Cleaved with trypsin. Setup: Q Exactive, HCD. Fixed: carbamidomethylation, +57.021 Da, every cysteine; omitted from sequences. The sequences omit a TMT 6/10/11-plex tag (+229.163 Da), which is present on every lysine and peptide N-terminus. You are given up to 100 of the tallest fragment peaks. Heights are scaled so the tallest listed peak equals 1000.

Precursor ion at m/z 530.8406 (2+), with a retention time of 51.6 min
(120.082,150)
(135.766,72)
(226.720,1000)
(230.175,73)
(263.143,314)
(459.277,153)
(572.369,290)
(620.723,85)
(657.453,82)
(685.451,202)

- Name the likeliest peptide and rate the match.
  #1 TQLLIPF [99%]

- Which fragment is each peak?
  * 263.143 = y2
* 572.369 = b3
* 685.451 = b4
* 459.277 = b2
* 120.082 = F immonium
* 657.453 = a4
* 230.175 = cleaved tag

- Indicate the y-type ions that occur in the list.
  y2.